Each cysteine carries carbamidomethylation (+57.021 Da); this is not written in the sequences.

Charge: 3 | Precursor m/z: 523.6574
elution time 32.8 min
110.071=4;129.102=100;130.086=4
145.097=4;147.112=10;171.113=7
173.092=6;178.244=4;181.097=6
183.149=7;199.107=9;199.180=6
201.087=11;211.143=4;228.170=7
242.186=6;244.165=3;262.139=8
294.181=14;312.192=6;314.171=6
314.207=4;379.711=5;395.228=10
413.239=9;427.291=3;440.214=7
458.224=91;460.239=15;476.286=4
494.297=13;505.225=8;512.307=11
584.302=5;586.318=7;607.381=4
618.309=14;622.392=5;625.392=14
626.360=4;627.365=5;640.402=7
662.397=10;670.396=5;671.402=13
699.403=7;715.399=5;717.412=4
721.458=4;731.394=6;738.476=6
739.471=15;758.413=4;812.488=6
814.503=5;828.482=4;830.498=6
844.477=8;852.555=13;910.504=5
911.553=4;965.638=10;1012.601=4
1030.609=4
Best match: KVPTLTVIIKP(ox)TDK (prob. 65%)
Neutral mass: 1567.950 Da
Peak annotations:
  147.112 y1
  262.139 y2
  717.412 y6
  830.498 y7
  1030.609 y9
  671.402 y12++
  228.170 b2
  640.402 b6
  739.471 b7
  852.555 b8
  965.638 b9
  129.102 y1-H2O
  130.086 y1-NH3
  173.092 y3-H2O++
  458.224 y4-H2O
  586.318 y5-H2O
  699.403 y6-H2O
  812.488 y7-H2O
  911.553 y8-H2O
  1012.601 y9-H2O
  662.397 y12-H2O++
  211.143 b2-NH3
  622.392 b6-H2O
  312.192 b6-NH3++
  721.458 b7-H2O
  171.113 internal PT-CO
  181.097 internal PT-H2O
  199.107 internal PT
  242.186 internal IK
  314.207 internal LTV
  413.239 internal PTLT
  427.291 internal LTVI
  512.307 internal PTLTV
  625.392 internal PTLTVI

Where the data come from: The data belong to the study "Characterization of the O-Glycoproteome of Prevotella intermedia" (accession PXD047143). The sample analysed here came from Prevotella intermedia ATCC 25611 = DSM 20706. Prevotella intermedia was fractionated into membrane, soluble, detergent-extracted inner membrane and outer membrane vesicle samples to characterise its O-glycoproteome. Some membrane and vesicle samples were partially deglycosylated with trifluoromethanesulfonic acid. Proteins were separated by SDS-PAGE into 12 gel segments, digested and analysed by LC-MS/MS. Experimental condition: strain: ATCC 25611. The proteins had been digested by trypsin. The measurements were made on Orbitrap Fusion Lumos.